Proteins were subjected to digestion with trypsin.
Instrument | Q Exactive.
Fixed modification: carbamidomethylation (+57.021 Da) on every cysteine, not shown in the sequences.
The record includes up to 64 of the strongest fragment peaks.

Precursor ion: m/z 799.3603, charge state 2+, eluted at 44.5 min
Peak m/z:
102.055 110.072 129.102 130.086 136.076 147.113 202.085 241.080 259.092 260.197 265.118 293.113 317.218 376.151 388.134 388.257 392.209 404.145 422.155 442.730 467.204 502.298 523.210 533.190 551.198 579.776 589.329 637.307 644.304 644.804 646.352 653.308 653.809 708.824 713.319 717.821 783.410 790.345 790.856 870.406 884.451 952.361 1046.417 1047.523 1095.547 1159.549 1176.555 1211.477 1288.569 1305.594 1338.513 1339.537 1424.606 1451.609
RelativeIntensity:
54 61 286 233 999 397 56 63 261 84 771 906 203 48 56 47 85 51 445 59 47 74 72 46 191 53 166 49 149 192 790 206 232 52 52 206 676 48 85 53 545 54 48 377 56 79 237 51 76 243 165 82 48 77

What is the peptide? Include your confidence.
YEEEYTHGSNAGLK (confident, 99%)

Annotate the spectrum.
102.055 = imm. E, 110.072 = imm. H, 129.102 = y1-H2O, 130.086 = y1-NH3, 136.076 = imm. Y, 147.113 = y1, 241.080 = EE-H2O internal, 259.092 = EE internal, 260.197 = y2, 265.118 = a2, 293.113 = b2, 317.218 = y3, 388.134 = EEE internal, 388.257 = y4, 392.209 = y8^2+, 404.145 = b3-H2O, 422.155 = b3, 442.730 = y9^2+, 502.298 = y5, 533.190 = b4-H2O, 551.198 = b4, 579.776 = y11-H2O^2+, 589.329 = y6, 644.304 = y12-H2O^2+, 644.804 = y12-H2O^2+ 13C, 646.352 = y7, 653.308 = y12^2+, 653.809 = y12^2+ 13C, 708.824 = y13-H2O^2+, 717.821 = y13^2+, 783.410 = y8, 790.345 = prec-H2O^2+, 790.856 = prec-NH3^2+, 884.451 = y9, 952.361 = b7, 1047.523 = y10, 1159.549 = y11-NH3, 1176.555 = y11, 1288.569 = y12-NH3, 1305.594 = y12, 1338.513 = b12, 1451.609 = b13